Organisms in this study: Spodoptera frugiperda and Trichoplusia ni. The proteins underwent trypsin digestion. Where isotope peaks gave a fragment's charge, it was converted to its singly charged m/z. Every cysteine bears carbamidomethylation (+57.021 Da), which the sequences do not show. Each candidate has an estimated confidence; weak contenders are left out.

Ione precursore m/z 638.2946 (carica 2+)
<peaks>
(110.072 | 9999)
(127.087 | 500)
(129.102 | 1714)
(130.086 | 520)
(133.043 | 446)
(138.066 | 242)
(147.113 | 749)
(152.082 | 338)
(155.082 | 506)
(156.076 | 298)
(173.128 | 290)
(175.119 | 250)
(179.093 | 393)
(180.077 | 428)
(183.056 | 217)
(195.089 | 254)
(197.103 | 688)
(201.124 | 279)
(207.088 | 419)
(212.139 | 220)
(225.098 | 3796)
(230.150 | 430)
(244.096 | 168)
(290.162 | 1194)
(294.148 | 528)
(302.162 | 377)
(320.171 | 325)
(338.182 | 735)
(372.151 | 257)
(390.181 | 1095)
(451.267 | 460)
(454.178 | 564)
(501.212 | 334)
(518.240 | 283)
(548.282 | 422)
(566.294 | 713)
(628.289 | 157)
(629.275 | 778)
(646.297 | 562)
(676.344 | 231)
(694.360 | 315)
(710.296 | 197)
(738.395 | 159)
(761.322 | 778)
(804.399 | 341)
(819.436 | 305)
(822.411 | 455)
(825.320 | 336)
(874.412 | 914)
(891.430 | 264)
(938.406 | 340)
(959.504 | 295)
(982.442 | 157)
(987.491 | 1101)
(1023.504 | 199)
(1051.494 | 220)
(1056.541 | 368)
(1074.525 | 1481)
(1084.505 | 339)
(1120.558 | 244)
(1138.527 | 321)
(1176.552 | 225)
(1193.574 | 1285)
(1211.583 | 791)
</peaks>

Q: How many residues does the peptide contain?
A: 10 residues in total.

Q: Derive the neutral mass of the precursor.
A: The calculation (m/z − 1.00728) × 2 returns 1274.575 Da.

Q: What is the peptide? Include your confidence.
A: HSLLDQQCM[Oxidation]K (99%)

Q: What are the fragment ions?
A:
* 110.072 = Imm-H
* 129.102 = y1-H2O
* 130.086 = y1-NH3
* 133.043 = Imm-C(cam)
* 147.113 = y1
* 173.128 = int(SL-CO)
* 197.103 = a2
* 201.124 = int(SL)
* 207.088 = b2-H2O
* 225.098 = b2
* 230.150 = y2-CH4SO
* 294.148 = y2
* 320.171 = b3-H2O
* 338.182 = b3
* 372.151 = int(DQQ)
* 390.181 = y3-CH4SO
* 451.267 = b4
* 454.178 = y3
* 518.240 = y4-CH4SO
* 548.282 = b5-H2O
* 566.294 = b5
* 646.297 = y5-CH4SO
* 676.344 = b6-H2O
* 710.296 = y5
* 761.322 = y6-CH4SO
* 804.399 = b7-H2O
* 822.411 = b7
* 825.320 = y6
* 874.412 = y7-CH4SO
* 938.406 = y7
* 982.442 = b8
* 987.491 = y8-CH4SO
* 1051.494 = y8
* 1074.525 = y9-CH4SO
* 1138.527 = y9

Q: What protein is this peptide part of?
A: LOW QUALITY PROTEIN: rootletin-like (LOC118265867, A0A9R0CZM8, Spodoptera frugiperda), residues 1352 to 1361 (shared; other genes: 1).

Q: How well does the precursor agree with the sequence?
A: A theoretical m/z of 638.2946 puts the error at -0.1 ppm.

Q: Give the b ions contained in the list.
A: b2, b3, b4, b5, b7 and b8.

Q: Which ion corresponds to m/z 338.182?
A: What appears at m/z 338.182 is b3, namely the first 3 residues (HSL), charge 1+.